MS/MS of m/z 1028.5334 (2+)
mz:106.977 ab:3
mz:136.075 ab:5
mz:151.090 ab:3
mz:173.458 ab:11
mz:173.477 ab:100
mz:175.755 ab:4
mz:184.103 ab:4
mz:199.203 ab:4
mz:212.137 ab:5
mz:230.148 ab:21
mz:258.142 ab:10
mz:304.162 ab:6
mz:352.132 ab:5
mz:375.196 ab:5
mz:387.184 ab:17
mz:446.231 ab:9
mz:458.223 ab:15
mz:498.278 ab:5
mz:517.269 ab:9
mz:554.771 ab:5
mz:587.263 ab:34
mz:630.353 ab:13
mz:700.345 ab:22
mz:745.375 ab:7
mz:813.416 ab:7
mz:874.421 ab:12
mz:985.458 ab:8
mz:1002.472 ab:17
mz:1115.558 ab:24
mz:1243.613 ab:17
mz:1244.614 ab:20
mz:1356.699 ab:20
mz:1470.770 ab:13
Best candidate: (cam)-SLEAELLQLQEDLAAAER
How sure: likely
Precursor neutral mass: 2055.052 Da
Explained peaks: [(587.263, "b5"), (1115.558, "y10"), (700.345, "b6"), (230.148, "a2"), (1356.699, "y12"), (1244.614, "y11+i"), (1002.472, "y9"), (387.184, "b3"), (1243.613, "y11"), (458.223, "b4"), (630.353, "y6"), (874.421, "y8"), (258.142, "b2"), (517.269, "y5"), (446.231, "y4"), (985.458, "y9-NH3"), (745.375, "y7"), (304.162, "y2"), (375.196, "y3")]

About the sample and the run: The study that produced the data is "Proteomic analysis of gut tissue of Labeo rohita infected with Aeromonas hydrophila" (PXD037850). Organism(s): Labeo rohita. Experimental condition: material: intestine tissue; treatment: vehicle (PBS injection); time: 48 hours post infection. Cleaved with trypsin. Which instrument and fragmentation? Orbitrap Fusion and HCD.